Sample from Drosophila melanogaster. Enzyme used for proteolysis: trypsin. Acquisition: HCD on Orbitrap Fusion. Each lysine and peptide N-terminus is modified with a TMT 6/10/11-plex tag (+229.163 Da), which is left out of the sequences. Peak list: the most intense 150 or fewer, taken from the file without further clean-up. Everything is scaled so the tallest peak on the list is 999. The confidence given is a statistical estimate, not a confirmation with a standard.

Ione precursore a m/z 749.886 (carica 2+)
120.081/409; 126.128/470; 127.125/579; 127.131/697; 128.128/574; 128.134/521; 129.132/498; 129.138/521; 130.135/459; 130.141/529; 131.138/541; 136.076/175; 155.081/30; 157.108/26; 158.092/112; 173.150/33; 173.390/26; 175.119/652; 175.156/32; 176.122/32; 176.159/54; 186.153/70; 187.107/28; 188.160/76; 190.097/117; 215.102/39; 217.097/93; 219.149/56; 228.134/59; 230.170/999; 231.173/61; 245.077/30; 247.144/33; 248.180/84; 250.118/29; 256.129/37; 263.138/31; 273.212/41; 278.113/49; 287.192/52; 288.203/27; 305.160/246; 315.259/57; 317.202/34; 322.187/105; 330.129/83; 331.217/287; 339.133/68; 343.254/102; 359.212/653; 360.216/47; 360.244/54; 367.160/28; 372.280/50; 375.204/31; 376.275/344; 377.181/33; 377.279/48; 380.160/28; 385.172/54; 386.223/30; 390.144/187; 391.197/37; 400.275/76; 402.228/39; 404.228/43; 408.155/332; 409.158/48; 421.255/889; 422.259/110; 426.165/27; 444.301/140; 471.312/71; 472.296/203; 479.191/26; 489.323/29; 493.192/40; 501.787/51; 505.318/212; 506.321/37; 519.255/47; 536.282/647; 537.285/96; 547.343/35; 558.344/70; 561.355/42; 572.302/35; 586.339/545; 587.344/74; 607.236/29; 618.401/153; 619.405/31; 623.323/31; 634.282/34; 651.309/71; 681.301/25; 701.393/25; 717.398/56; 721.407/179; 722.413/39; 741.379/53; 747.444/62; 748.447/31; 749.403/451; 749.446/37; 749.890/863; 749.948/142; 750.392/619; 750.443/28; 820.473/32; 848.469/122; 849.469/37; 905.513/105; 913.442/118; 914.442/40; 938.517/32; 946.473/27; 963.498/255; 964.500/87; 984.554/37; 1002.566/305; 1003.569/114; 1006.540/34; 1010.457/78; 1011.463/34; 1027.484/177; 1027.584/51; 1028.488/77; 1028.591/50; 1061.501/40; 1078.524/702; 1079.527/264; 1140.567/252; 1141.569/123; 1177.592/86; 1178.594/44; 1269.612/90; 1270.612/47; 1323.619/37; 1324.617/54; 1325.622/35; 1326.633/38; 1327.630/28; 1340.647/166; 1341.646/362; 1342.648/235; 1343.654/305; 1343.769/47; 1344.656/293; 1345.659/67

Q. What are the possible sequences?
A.
#1 EINYVDDVFR (0.90)

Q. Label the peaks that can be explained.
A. 120.081 [imm F]; 126.128 [reporter]; 127.125 [reporter]; 127.131 [reporter]; 128.128 [reporter]; 128.134 [reporter]; 129.132 [reporter]; 129.138 [reporter]; 130.135 [reporter]; 130.141 [reporter]; 131.138 [reporter]; 136.076 [imm Y]; 157.108 [y1-H2O]; 158.092 [y1-NH3]; 175.119 [y1]; 176.122 [y1 13C]; 187.107 [int. VD-CO]; 215.102 [int. VD]; 219.149 [int. VF-CO]; 228.134 [int. IN]; 230.170 [intact tag]; 231.173 [intact tag 13C]; 247.144 [int. VF]; 250.118 [int. NY-CO]; 263.138 [int. YV]; 278.113 [int. NY]; 305.160 [y2-NH3]; 322.187 [y2]; 330.129 [int. VDD]; 331.217 [a1]; 359.212 [b1]; 360.216 [b1 13C]; 377.181 [int. NYV]; 391.197 [int. INY]; 404.228 [y3-NH3]; 421.255 [y3]; 422.259 [y3 13C]; 444.301 [a2]; 472.296 [b2]; 493.192 [int. YVDD]; 519.255 [y4-NH3]; 536.282 [y4]; 537.285 [y4 13C]; 558.344 [a3]; 586.339 [b3]; 587.344 [b3 13C]; 634.282 [y5-NH3]; 651.309 [y5]; 741.379 [p-NH3²⁺]; 749.890 [p²⁺]; 750.392 [p²⁺ 13C]; 820.473 [a5]; 848.469 [b5]; 849.469 [b5 13C]; 913.442 [y7]; 914.442 [y7 13C]; 946.473 [b6-NH3]; 963.498 [b6]; 964.500 [b6 13C]; 1010.457 [y8-NH3]; 1011.463 [y8-NH3 13C]; 1027.484 [y8]; 1028.488 [y8 13C]; 1061.501 [b7-NH3]; 1078.524 [b7]; 1079.527 [b7 13C]; 1140.567 [y9]; 1141.569 [y9 13C]; 1177.592 [b8]; 1178.594 [b8 13C]

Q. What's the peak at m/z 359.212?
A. m/z 359.212 corresponds to b1, i.e. the first residue (E), charge 1+.

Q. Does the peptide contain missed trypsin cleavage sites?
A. No.